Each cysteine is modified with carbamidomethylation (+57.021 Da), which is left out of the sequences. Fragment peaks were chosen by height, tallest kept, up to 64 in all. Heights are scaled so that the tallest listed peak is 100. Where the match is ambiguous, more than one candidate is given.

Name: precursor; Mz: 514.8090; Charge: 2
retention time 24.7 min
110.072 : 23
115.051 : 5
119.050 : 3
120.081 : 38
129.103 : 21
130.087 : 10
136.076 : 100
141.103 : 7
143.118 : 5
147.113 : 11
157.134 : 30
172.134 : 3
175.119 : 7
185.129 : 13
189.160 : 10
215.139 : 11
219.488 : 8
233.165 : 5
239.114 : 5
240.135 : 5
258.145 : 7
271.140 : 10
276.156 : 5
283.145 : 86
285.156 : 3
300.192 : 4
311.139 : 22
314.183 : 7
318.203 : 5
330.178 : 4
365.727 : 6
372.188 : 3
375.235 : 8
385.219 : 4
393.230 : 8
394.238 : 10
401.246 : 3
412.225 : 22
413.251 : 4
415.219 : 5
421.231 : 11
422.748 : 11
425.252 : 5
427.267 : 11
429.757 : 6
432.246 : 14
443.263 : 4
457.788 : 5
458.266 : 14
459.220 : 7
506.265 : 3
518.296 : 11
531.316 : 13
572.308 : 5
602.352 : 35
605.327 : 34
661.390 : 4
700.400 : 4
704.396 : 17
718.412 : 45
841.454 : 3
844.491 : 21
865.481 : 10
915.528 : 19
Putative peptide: LAK[GG]NLVEK
Match probability: 85%
Not ruled out: IAK[GG]NLVEK (10%)
PTMs: a diglycine remnant of ubiquitin on K3 | Elemental formula: C45H81N13O14 | Calculated mass: 1027.6026 Da | Precursor mass error: +0.8 ppm | Explained intensity: 25% | Backbone bonds with an ion: 5 of 7 | Measured neutral mass: 1027.603 Da | Residues whose order the peaks leave open: N4-V6
Assigned peaks for the first candidate:
- 602.35: y5
- 157.13: a2
- 129.10: y1-H2O
- 844.49: y6
- 915.53: y7
- 458.27: y7^2
- 185.13: b2
- 427.27: b3
- 422.75: y6^2
- 147.11: y1
- 865.48: b7-NH3
- 130.09: y1-NH3
- 258.15: y2-H2O
- 276.16: y2

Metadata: Sample origin: Homo sapiens. Sample details: strain: U2OS; material: cells; treatment: MG132 (proteasome inhibitor); dose: 10 µM; time: 4 h; medium: DMEM with 10% fetal bovine serum; extract: diGly (K-ε-GG) antibody enrichment; fraction: pool P1. Digest: trypsin. MS instrument: Q Exactive | fragmentation: HCD.